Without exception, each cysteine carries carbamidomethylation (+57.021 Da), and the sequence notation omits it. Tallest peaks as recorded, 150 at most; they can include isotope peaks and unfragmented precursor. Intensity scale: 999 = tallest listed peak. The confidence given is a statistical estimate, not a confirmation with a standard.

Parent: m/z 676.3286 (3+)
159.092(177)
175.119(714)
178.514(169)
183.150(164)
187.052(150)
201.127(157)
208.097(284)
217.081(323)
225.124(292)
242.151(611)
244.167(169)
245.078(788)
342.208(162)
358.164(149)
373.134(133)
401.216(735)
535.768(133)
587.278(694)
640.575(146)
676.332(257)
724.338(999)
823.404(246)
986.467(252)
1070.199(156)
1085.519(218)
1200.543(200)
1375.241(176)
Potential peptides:
1. IQDELDLDVYVHGEPER (99%)
Elemental formula: C88H135N23O32
Error: -0.2 ppm
Share of listed intensity explained: 75%
Backbone bonds with an ion: 9 of 16
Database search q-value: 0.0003
Protein: 5-methyltetrahydropteroyltriglutamate--homocysteine S-methyltransferase (SMACR_05345, A0A8S8ZWH3)
Protein positions: 481-497
Order not fixed by the main ion series: I1-Q2, D3-L7, G13-E14, P15-E16
Annotation: [(175.119, "y1"), (217.081, "DE-CO internal"), (225.124, "b2-NH3"), (242.151, "b2"), (245.078, "DE internal"), (373.134, "QDE internal"), (401.216, "y3"), (587.278, "y5"), (676.332, "precursor^3"), (724.338, "y6"), (823.404, "y7"), (986.467, "y8"), (1085.519, "y9"), (1200.543, "y10")]

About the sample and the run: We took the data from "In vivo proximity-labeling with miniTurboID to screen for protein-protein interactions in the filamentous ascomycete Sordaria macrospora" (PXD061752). The sample derives from Sordaria macrospora. Recorded for this sample: material: mycelium, biotin affinity-enriched proteins; medium: Biomalt maize medium. Protease: trypsin. Data were collected on Q Exactive HF. Fragment m/z values are singly charged equivalents where a charge could be assigned, and as recorded otherwise.